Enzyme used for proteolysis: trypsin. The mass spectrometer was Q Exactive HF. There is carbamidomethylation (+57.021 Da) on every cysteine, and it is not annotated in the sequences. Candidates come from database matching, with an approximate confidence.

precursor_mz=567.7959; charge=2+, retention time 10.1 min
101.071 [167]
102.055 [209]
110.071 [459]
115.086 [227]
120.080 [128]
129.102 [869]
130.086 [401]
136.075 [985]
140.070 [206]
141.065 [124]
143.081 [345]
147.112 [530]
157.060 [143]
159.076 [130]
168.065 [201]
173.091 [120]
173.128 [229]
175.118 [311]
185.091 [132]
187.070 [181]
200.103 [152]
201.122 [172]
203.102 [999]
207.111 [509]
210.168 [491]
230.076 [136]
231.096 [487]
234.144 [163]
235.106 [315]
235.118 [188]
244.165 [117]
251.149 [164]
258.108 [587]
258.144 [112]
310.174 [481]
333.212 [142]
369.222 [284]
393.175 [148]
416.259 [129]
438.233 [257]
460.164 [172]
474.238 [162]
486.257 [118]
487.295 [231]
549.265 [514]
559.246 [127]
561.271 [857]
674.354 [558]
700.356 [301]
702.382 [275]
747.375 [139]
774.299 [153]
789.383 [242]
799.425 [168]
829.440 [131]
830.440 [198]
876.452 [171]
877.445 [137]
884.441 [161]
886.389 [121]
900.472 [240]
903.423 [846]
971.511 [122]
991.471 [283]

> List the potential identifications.
YATVTHVESK (confidence 98%)

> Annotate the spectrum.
[(147.112, "y1"), (234.144, "y2"), (700.356, "y6"), (799.425, "y7"), (900.472, "y8"), (971.511, "y9"), (486.257, "y9²⁺"), (235.106, "b2"), (129.102, "y1-H2O"), (130.086, "y1-NH3"), (207.111, "a2"), (102.055, "E immonium"), (110.071, "H immonium"), (136.075, "Y immonium")]

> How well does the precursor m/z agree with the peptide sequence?
m/z (calc) = 567.7931; error = +4.9 ppm.